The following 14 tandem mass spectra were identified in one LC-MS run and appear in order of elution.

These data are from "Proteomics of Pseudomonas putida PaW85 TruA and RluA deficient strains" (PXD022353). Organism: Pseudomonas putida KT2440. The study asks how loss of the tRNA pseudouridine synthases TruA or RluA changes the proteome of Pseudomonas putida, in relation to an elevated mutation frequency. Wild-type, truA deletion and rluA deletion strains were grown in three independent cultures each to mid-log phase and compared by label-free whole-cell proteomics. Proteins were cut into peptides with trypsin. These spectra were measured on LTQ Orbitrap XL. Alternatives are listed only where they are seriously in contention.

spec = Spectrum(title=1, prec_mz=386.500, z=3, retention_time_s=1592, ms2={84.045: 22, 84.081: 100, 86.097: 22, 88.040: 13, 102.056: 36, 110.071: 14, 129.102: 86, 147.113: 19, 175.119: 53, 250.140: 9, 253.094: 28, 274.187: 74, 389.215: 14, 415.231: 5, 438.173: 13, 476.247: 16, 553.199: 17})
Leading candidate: DHAGGDESDVR
Confidence: near certain
Could also be: none in contention
PTMs: none; Molecular formula: C44H68N16O21; Monoisotopic mass: 1156.4745 Da
Peak labels: 84.05 = imm E-H2O | 88.04 = a1 | 102.06 = imm E | 110.07 = imm H | 175.12 = y1 | 253.09 = b2 | 274.19 = y2 | 389.22 = y3 | 438.17 = b5 | 476.25 = y4 | 553.20 = b6

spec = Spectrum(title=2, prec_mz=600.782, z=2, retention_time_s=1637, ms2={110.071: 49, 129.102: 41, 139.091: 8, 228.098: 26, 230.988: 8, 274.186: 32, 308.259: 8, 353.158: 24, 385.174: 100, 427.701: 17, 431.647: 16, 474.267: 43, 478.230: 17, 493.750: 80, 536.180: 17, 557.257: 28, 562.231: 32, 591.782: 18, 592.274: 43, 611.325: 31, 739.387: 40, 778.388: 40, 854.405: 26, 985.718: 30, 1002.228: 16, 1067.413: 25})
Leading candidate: SSATDQHAEVR
Confidence: near certain
Could also be: none in contention
PTMs: none; Molecular formula: C47H77N17O20; Monoisotopic mass: 1199.5531 Da
Peak labels: 110.07 = imm H | 228.10 = b3-H2O | 274.19 = y2 | 427.70 = y7^2 | 474.27 = y4 | 478.23 = y8^2 | 557.26 = y10^2 | 591.78 = parent-H2O^2 | 592.27 = parent-NH3^2 | 611.33 = y5 | 739.39 = y6 | 854.41 = y7

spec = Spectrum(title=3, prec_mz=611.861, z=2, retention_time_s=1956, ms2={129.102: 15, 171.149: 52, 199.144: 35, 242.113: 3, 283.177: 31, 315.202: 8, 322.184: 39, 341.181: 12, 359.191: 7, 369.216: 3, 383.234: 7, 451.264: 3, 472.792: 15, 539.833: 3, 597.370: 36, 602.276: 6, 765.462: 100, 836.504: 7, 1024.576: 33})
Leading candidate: VVSTAPAPGKPAK
Confidence: very likely
Could also be: none in contention
PTMs: none; Molecular formula: C55H95N15O16; Monoisotopic mass: 1221.7081 Da
Peak labels: 129.10 = y1-H2O | 171.15 = a2 | 199.14 = b2 | 283.18 = internal PGK | 315.20 = y3 | 341.18 = internal TAPA | 359.19 = internal VSTA | 369.22 = b4-H2O | 383.23 = y8^2 | 451.26 = internal PAPGK | 597.37 = y6 | 765.46 = y8 | 836.50 = y9 | 1024.58 = y11

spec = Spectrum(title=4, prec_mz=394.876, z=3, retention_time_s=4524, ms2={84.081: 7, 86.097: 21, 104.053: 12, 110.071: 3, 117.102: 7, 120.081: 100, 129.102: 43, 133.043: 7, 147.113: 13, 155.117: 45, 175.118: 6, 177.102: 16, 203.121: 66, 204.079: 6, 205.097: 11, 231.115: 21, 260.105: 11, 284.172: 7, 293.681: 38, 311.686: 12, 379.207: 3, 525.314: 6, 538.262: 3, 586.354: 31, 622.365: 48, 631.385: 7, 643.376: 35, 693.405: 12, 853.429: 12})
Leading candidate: VMVC[Carbamidomethyl]APGLAHK
Confidence: near certain
Could also be: none in contention
PTMs: carbamidomethylation on C4; Molecular formula: C51H87N15O13S2; Monoisotopic mass: 1181.6049 Da
Peak labels: 84.08 = imm K-NH3 | 86.10 = imm L/I | 104.05 = imm M | 110.07 = imm H | 129.10 = y1-H2O | 133.04 = imm C(cam) | 147.11 = y1 | 203.12 = a2 | 231.12 = b2 | 284.17 = y2 | 311.69 = y6^2 | 379.21 = internal GLAH | 525.31 = y5 | 622.37 = y6 | 693.41 = y7 | 853.43 = y8

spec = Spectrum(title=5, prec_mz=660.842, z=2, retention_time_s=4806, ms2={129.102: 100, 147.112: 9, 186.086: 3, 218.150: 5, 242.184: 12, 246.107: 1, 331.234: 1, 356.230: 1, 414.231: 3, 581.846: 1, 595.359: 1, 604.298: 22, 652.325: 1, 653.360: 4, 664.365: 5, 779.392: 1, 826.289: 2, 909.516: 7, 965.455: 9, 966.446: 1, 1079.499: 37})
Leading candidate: IKNGEDFGELAK
Confidence: near certain
Could also be: none in contention
PTMs: none; Molecular formula: C58H93N15O20; Monoisotopic mass: 1319.6721 Da
Peak labels: 129.10 = y1-H2O | 147.11 = y1 | 218.15 = y2 | 242.18 = b2 | 331.23 = y3 | 356.23 = b3 | 604.30 = y11^2 | 652.33 = parent-NH3^2 | 664.37 = y6 | 779.39 = y7 | 965.46 = y9 | 1079.50 = y10

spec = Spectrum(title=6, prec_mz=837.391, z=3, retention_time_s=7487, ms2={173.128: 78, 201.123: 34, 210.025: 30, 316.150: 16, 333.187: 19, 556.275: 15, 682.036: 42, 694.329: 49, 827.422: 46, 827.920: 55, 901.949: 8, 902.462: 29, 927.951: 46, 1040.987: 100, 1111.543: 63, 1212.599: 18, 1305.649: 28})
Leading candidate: SLDNPEGDEIEVTPHSLTQDGTR
Confidence: very likely
Could also be: none in contention
PTMs: none; Molecular formula: C103H164N30O43; Monoisotopic mass: 2509.1569 Da
Peak labels: 173.13 = a2 | 201.12 = b2 | 316.15 = b3 | 333.19 = y3 | 556.28 = y10^2 | 927.95 = y17^2 | 1040.99 = y19^2 | 1111.54 = y10 | 1212.60 = y11

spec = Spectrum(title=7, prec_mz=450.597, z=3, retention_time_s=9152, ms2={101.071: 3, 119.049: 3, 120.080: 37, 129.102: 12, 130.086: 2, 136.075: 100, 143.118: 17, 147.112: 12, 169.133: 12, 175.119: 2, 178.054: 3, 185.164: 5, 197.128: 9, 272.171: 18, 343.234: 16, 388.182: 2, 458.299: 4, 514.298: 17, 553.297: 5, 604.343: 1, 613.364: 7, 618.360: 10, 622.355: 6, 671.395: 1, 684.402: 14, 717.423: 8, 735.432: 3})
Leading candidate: VGEAPVIAVIEPR
Confidence: near certain
Could also be: none in contention
PTMs: none; Molecular formula: C61H104N16O18; Monoisotopic mass: 1348.7715 Da
Peak labels: 129.10 = a2 | 175.12 = y1 | 272.17 = y2 | 514.30 = y4 | 553.30 = b6 | 613.36 = y5 | 684.40 = y6

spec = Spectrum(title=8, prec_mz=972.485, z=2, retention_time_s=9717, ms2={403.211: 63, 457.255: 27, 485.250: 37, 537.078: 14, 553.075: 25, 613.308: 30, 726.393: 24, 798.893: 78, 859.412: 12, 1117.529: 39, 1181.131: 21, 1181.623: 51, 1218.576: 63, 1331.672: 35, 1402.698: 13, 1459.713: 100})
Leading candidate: YALHGALTGASEAIADMPR
Confidence: very likely
Could also be: none in contention
PTMs: none; Molecular formula: C84H134N24O27S; Monoisotopic mass: 1942.9571 Da
Peak labels: 403.21 = y3 | 457.26 = a4 | 485.25 = b4 | 613.31 = b6 | 726.39 = b7 | 798.89 = y16^2 | 1117.53 = y11 | 1218.58 = y12 | 1331.67 = y13 | 1402.70 = y14 | 1459.71 = y15

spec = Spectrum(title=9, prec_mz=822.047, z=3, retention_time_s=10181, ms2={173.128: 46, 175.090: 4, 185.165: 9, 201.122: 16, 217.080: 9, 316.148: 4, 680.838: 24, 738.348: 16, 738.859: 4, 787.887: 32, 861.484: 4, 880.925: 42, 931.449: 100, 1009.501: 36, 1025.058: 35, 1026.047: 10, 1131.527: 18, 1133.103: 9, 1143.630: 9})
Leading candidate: AMDEGVTWVDSTVTGMGRGPGNAR
Confidence: very likely
Could also be: none in contention
PTMs: none; Molecular formula: C101H162N32O36S2; Monoisotopic mass: 2463.1271 Da
Peak labels: 173.13 = internal VT-CO | 175.09 = a2 | 201.12 = internal VT | 680.84 = y14^2 | 738.35 = y15^2 | 787.89 = y16^2 | 880.93 = y17^2 | 931.45 = y18^2 | 1009.50 = y20^2 | 1131.53 = y22^2

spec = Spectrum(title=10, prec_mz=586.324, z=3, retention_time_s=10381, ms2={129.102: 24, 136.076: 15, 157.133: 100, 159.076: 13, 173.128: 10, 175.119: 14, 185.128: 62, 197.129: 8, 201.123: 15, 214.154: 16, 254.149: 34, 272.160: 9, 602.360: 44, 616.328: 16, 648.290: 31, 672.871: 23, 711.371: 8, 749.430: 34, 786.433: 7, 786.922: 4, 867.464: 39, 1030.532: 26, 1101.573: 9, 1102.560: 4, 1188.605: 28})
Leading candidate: ALASILSAYGVDQHLAK
Confidence: very likely
Could also be: none in contention
PTMs: none; Molecular formula: C79H129N21O24; Monoisotopic mass: 1755.9519 Da
Peak labels: 129.10 = y1-H2O | 136.08 = imm Y | 157.13 = a2 | 159.08 = internal AS | 185.13 = b2 | 201.12 = y2-NH3 | 254.15 = internal LAS-H2O | 272.16 = internal LAS | 711.37 = y6 | 786.92 = y15^2 | 867.46 = y8 | 1030.53 = y9 | 1101.57 = y10 | 1188.61 = y11

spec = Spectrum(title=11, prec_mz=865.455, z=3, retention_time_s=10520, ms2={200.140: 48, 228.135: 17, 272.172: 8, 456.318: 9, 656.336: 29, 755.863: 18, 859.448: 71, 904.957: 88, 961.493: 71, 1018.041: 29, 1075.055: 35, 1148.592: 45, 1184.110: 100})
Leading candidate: QVAFNLLAQVGAADEQGHTALERR
Confidence: very likely
Could also be: none in contention
PTMs: none; Molecular formula: C111H180N36O36; Monoisotopic mass: 2593.3361 Da
Peak labels: 200.14 = a2 | 228.14 = b2 | 656.34 = y11^2 | 755.86 = y14^2 | 859.45 = parent-H2O^3 | 904.96 = y17^2 | 961.49 = y18^2 | 1018.04 = y19^2 | 1075.06 = y20^2 | 1148.59 = y21^2 | 1184.11 = y22^2

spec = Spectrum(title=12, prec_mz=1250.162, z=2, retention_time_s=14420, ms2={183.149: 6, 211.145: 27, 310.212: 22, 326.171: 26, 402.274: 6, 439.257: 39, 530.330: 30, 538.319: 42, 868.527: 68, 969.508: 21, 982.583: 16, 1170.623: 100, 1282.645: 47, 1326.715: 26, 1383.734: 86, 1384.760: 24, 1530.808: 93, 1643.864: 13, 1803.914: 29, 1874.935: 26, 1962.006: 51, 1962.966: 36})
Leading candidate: DLPLVSAC[Carbamidomethyl]IFGGVGMNPQIQAIAK
Confidence: near certain
Could also be: none in contention
PTMs: carbamidomethylation on C8; Molecular formula: C111H183N29O32S2; Monoisotopic mass: 2498.3025 Da
Peak labels: 183.15 = internal LP-CO | 211.15 = internal LP | 310.21 = internal PLV | 326.17 = b3 | 402.27 = y4 | 439.26 = b4 | 530.33 = y5 | 538.32 = b5 | 868.53 = y8 | 969.51 = b9 | 982.58 = y9 | 1170.62 = y11 | 1326.72 = y13 | 1383.73 = y14 | 1530.81 = y15 | 1643.86 = y16 | 1803.91 = y17 | 1874.94 = y18 | 1962.01 = y19

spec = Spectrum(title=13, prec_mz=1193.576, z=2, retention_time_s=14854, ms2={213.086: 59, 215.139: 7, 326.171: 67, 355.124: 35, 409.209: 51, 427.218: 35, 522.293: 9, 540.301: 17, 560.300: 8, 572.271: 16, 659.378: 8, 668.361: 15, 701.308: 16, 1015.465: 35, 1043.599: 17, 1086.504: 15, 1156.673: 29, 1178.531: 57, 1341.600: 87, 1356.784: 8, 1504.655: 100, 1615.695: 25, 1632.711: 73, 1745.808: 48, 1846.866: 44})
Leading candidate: LTPDLTLQYYYSNLEDFYK
Confidence: near certain
Could also be: none in contention
PTMs: none; Molecular formula: C113H160N22O35; Monoisotopic mass: 2385.1416 Da
Peak labels: 213.09 = internal PD | 215.14 = b2 | 326.17 = internal PDL | 409.21 = b4-H2O | 427.22 = b4 | 522.29 = b5-H2O | 540.30 = b5 | 572.27 = y4 | 668.36 = internal PDLTLQ | 701.31 = y5 | 1015.47 = y8 | 1086.50 = y17^2 | 1178.53 = y9 | 1341.60 = y10 | 1504.66 = y11 | 1615.70 = y12-NH3 | 1632.71 = y12 | 1745.81 = y13 | 1846.87 = y14

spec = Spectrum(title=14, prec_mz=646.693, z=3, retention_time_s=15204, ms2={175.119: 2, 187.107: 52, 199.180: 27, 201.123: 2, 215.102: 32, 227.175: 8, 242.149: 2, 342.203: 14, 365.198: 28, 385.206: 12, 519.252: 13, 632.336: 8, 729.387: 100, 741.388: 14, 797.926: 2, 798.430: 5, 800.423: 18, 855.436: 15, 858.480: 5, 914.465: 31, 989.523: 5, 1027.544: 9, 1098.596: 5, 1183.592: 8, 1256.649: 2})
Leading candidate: DVLGLALSAALNAPIEQSR
Confidence: near certain
Could also be: none in contention
PTMs: none; Molecular formula: C84H144N24O28; Monoisotopic mass: 1937.0582 Da
Peak labels: 175.12 = y1 | 187.11 = a2 | 201.12 = internal LS | 215.10 = b2 | 242.15 = internal GLA | 365.20 = y6^2 | 385.21 = b4 | 519.25 = y4 | 632.34 = y5 | 729.39 = y6 | 800.42 = y7 | 914.47 = y8 | 1027.54 = y9 | 1098.60 = y10 | 1256.65 = y12